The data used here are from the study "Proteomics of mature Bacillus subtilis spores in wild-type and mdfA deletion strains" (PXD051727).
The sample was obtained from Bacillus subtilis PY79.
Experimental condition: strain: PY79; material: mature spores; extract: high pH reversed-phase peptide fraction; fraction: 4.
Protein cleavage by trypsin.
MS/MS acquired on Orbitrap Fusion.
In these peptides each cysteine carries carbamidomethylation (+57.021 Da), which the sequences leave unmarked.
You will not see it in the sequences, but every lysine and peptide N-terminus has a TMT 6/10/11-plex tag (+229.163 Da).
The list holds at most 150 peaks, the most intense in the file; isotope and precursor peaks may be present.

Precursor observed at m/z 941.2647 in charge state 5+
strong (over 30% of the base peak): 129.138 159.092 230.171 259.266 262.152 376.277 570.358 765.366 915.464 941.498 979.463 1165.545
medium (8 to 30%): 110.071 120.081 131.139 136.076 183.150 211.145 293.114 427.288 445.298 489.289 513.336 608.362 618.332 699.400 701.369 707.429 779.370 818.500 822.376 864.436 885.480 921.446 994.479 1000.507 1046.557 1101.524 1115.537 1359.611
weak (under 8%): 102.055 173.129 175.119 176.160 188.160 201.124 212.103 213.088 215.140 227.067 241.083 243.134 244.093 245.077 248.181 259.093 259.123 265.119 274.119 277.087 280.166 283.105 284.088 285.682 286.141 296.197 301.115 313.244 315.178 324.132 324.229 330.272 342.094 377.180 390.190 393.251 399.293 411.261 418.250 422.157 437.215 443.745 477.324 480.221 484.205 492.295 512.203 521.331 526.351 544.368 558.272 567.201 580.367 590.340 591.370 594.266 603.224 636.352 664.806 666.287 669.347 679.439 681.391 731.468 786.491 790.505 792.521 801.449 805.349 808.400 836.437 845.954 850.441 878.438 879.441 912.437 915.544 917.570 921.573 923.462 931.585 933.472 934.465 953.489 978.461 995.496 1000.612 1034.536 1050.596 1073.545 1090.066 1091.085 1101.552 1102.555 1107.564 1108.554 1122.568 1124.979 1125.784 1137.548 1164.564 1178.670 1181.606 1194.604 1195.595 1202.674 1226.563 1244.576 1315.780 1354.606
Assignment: TSAEM[+15.9949]VN[+0.9840]WYEELVSKYPIISIEDGLDEN[+0.9840]DWEGHK (prob. 90%)
Mods: oxidation on M5, deamidation on N7 and deamidation on N28
Formula: C202[13C]12H320N43[15N]3O70S
Backbone bonds with an ion: 16 of 33
Source protein: Enolase (eno, A0A0D1KBI9)
Position in protein: 266-299
Protein's organism: Bacillus subtilis
Order not fixed by the main ion series: T1-S2, Y9-L25
Assigned peaks: 376.277 -> y1, 513.336 -> y2, 570.358 -> y3, 285.682 -> y3(2+), 699.400 -> y4, 885.480 -> y5, 1000.507 -> y6, 1115.537 -> y7, 558.272 -> y7(2+), 1244.576 -> y8, 1359.611 -> y9, 418.250 -> b2, 489.289 -> b3, 618.332 -> b4, 765.366 -> b5, 864.436 -> b6, 979.463 -> b7, 1165.545 -> b8, 681.391 -> y4-H2O, 1226.563 -> y8-H2O, 701.369 -> b5-CH4SO, 915.464 -> b7-CH4SO, 1101.552 -> b8-CH4SO, 1194.604 -> b16-H2O(2+), 590.340 -> a4, 836.437 -> a6, 1137.548 -> a8, 173.129 -> int. IS-CO, 183.150 -> int. PI-CO, 201.124 -> int. IS, 211.145 -> int. PI, 215.140 -> int. EL-CO, 227.067 -> int. ED-H2O, 241.083 -> int. EE-H2O, 243.134 -> int. EL, 245.077 -> int. ED, 259.093 -> int. EE, 265.119 -> int. YE-CO, 277.087 -> int. EM[+15.9949], 286.141 -> int. DGL, 293.114 -> int. YE, 324.132 -> int. EGH, 324.229 -> int. PII, 411.261 -> int. PIIS, 422.157 -> int. YEE, 427.288 -> int. SK-H2O, 445.298 -> int. SK, 521.331 -> int. KY, 544.368 -> int. VSK, 608.362 -> int. SKY, 707.429 -> int. VSKY, 731.468 -> int. KYPI, 102.055 -> imm E, 110.071 -> imm H, 136.076 -> imm Y, 159.092 -> imm W, 230.171 -> tag ion, 129.138 -> tag reporter, 131.139 -> tag reporter, 1102.555 -> b8-CH4SO 13C